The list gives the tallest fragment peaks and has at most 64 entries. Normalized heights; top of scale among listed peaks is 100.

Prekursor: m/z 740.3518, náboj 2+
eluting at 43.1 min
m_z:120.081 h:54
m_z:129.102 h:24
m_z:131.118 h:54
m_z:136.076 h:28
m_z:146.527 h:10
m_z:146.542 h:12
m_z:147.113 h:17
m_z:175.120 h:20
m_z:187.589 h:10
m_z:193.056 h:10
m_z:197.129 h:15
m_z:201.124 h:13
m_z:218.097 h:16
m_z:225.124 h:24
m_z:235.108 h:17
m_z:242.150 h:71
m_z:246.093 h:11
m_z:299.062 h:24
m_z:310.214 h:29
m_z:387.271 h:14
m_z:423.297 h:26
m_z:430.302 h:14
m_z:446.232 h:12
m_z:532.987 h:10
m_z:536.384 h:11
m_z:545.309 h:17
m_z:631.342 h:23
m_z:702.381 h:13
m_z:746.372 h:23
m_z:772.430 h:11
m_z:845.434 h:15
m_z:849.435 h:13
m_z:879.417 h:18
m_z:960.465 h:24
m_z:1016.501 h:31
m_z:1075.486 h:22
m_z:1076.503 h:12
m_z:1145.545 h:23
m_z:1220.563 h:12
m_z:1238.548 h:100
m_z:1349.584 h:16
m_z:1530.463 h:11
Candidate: LQYDDVDEDVLR (very strong)
PTMs: none | Formula: C63H98N16O25 | Theoretical neutral mass: 1478.6889 Da | Precursor error: +0.1 ppm | Share of listed intensity explained: 42% | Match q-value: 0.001 | Specificity: one end was not made by the enzyme
Assigned peaks:
* 1238.548 = y10
* 242.150 = b2
* 136.076 = Y immonium
* 225.124 = b2-NH3
* 960.465 = y8
* 746.372 = y6
* 631.342 = y5
* 1075.486 = y9
* 175.120 = y1
* 1349.584 = y11-NH3
* 845.434 = y7
* 387.271 = y3
* 1220.563 = y10-H2O

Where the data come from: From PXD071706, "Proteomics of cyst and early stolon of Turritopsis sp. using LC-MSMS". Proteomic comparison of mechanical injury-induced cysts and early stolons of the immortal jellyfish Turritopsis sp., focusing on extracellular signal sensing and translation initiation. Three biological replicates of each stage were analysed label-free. Experimental condition: organism: Turritopsis sp; material: cyst; treatment: mechanical injury. Enzymatic digestion was performed using trypsin. MS2 spectra: HCD, acquired on LTQ Orbitrap.